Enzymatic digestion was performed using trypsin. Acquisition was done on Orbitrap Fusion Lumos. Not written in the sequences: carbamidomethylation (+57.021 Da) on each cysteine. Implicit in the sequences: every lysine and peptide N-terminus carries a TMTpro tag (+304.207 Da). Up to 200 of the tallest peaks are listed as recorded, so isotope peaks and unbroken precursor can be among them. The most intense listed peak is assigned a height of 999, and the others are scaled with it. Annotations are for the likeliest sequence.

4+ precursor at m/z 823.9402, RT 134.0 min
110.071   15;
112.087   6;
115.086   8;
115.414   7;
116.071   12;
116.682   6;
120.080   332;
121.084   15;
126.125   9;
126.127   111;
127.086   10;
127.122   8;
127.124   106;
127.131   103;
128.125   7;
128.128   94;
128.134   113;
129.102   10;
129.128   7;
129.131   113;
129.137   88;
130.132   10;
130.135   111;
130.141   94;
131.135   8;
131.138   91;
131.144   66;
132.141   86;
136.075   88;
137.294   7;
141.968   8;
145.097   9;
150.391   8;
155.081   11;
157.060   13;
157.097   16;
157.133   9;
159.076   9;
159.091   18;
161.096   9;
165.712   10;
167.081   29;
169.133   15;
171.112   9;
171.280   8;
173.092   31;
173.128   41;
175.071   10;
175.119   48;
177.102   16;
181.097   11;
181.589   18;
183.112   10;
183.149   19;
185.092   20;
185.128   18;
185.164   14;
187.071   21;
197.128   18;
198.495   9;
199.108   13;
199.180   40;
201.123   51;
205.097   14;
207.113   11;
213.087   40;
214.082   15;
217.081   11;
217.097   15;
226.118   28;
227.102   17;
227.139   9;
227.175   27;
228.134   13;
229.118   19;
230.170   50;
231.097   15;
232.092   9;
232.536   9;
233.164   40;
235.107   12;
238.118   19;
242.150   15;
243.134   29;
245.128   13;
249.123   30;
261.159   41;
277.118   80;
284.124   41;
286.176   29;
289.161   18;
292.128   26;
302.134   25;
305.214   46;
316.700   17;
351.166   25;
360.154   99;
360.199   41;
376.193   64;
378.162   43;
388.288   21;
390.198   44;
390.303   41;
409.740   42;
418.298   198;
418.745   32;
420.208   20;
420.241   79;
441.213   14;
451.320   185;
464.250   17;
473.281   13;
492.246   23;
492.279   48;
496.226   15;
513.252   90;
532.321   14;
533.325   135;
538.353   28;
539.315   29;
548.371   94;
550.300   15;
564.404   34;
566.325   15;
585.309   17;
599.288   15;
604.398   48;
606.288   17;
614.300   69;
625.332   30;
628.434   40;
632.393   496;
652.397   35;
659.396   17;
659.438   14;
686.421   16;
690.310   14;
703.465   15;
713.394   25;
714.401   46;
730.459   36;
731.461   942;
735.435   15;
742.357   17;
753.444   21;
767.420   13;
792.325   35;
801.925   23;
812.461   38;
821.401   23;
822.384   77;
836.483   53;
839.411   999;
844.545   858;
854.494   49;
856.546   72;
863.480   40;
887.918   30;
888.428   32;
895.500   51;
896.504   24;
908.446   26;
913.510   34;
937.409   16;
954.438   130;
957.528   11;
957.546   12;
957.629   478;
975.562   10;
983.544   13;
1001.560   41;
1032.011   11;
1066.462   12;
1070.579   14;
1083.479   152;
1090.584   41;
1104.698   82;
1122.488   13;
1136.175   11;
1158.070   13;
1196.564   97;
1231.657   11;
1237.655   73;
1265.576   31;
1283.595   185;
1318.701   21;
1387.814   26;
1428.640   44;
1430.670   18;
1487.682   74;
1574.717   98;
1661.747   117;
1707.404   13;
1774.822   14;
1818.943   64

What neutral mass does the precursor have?
Applying (m/z − 1.00728) × 4 yields 3291.732 Da.

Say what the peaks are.
110.071 -> imm. H, 112.087 -> imm. R-NH3, 120.080 -> imm. F, 121.084 -> imm. F isotope, 126.125 -> reporter, 126.127 -> reporter, 127.122 -> reporter, 127.124 -> reporter, 127.131 -> reporter, 128.125 -> reporter, 128.128 -> reporter, 128.134 -> reporter, 129.128 -> reporter, 129.131 -> reporter, 129.137 -> reporter, 130.132 -> reporter, 130.135 -> reporter, 130.141 -> reporter, 131.135 -> reporter, 131.138 -> reporter, 131.144 -> reporter, 132.141 -> reporter, 145.097 -> int(TA-CO), 155.081 -> int(TA-H2O), 157.060 -> int(SS-H2O), 157.133 -> int(AL-CO), 173.092 -> int(TA), 173.128 -> int(LS-CO), 175.071 -> int(SS), 175.119 -> y1, 177.102 -> int(GF-CO), 183.112 -> int(LS-H2O), 185.092 -> int(DP-CO), 185.128 -> int(AL), 199.180 -> int(LL-CO), 201.123 -> int(LS), 205.097 -> int(GF), 207.113 -> int(FS-CO), 213.087 -> int(DP), 214.082 -> int(SSG-H2O), 217.097 -> int(FS-H2O), 226.118 -> int(PQ), 227.175 -> int(LL), 231.097 -> int(ET), 232.092 -> int(SSG), 233.164 -> int(LF-CO), 235.107 -> int(FS), 243.134 -> int(LE), 249.123 -> int(FE-CO), 261.159 -> int(LF), 277.118 -> int(FE), 284.124 -> int(ETA-H2O), 286.176 -> int(TAL), 289.161 -> y2, 292.128 -> int(SGF), 302.134 -> int(ETA), 305.214 -> tag ion, 376.193 -> y3, 420.208 -> y7²⁺, 420.241 -> b1, 496.226 -> y4-NH3, 513.252 -> y4, 533.325 -> b2, 604.398 -> a3, 614.300 -> y5, 632.393 -> b3, 703.465 -> a4, 731.461 -> b4, 742.357 -> y6, 821.401 -> y7-H2O, 839.411 -> y7, 844.545 -> b5, 887.918 -> y16²⁺, 888.428 -> y16²⁺ isotope, 937.409 -> y8-NH3, 954.438 -> y8, 957.629 -> b6, 1066.462 -> y9-NH3, 1083.479 -> y9, 1104.698 -> b7, 1196.564 -> y10, 1265.576 -> y11-H2O, 1283.595 -> y11, 1387.814 -> b10-H2O, 1430.670 -> y12, 1487.682 -> y13, 1574.717 -> y14, 1661.747 -> y15, 1774.822 -> y16

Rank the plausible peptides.
DLVVLLFETALLSSGFSLEDPQTHSNR
Confidence: 0.99

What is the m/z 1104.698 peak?
Assignment for m/z 1104.698: b7, i.e. the first 7 residues (DLVVLLF), charge 1+.

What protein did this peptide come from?
Heat shock protein HSP 90-beta (Hsp90ab1, P11499), residues 653 to 679.

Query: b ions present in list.
b1, b2, b3, b4, b5, b6 and b7.

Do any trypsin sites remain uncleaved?
Zero.